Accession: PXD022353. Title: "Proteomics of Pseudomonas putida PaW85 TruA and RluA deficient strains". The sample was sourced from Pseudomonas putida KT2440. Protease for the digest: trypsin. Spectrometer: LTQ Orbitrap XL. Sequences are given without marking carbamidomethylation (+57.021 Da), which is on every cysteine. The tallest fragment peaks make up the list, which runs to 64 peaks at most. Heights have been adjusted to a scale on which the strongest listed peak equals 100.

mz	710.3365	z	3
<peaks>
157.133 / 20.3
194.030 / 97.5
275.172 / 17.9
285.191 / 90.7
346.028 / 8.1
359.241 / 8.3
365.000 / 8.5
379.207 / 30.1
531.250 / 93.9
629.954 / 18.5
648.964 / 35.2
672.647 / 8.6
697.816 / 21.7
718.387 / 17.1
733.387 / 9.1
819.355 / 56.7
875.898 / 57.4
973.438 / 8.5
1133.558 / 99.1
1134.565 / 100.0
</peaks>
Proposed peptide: LAGHIQDAFDNRDSDDLAR
Chance of being right: 0.90
Formula: C88H137N29O33; Backbone bonds with an ion: 7 of 18; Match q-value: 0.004; Protein match: Uncharacterized protein (PP_0695, Q88Q03); Residues: 124-142; Taxon: Pseudomonas putida; Measured neutral mass: 2127.988 Da; Residues whose order the peaks leave open: L1-A2, Q6-D7, A8-D10, N11-D16, L17-R19
Fragment annotation:
a2: 157.133
y3: 359.241
b4: 379.207
y9^2+: 531.250
y16^3+: 629.954
y17^3+: 648.964
y12^2+: 697.816
y14^2+: 819.355
y15^2+: 875.898